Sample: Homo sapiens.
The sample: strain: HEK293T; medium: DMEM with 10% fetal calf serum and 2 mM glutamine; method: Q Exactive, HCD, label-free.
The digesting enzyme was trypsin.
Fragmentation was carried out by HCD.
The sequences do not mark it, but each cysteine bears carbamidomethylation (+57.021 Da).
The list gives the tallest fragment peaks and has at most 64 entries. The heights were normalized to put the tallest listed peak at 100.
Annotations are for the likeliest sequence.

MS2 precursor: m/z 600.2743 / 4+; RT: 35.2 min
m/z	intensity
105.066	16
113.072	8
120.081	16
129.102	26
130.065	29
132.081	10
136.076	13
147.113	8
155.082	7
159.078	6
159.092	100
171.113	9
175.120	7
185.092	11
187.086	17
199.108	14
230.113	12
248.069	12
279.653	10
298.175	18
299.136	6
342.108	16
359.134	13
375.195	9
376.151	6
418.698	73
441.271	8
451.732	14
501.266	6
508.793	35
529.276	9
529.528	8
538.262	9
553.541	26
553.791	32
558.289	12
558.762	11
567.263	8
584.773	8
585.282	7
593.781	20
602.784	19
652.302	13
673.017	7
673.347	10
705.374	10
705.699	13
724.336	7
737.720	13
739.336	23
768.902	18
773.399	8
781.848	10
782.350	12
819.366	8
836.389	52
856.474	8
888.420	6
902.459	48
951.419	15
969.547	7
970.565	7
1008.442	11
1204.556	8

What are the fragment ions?
129.102: y1-H2O, 136.076: Y immonium, 147.113: y1, 159.078: internal-GT, 159.092: W immonium, 185.092: internal-PS, 299.136: internal-PSN, 359.134: internal-WGD, 375.195: y3, 418.698: y7^2, 538.262: y4, 558.762: b10-NH3^2, 567.263: b10^2, 593.781: b11-H2O^2, 602.784: b11^2, 652.302: y5, 724.336: b13^2, 739.336: y6, 773.399: b6, 781.848: b14^2, 782.350: b14^2+i, 819.366: y7-NH3, 836.389: y7, 888.420: b7, 951.419: y8, 1008.442: y9, 1204.556: b11

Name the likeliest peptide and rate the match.
  RKMEIDDGTSAWGDPSNYNNK (99%)

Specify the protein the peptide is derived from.
Trinucleotide repeat-containing gene 6C protein (TNRC6C, Q9HCJ0), residues 930 to 950.

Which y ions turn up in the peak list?
y1, y3, y4, y5, y6, y7, y8 and y9.

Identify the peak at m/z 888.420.
m/z 888.420 is identified as b7, representing the first 7 residues (RKMEIDD), charge 1+.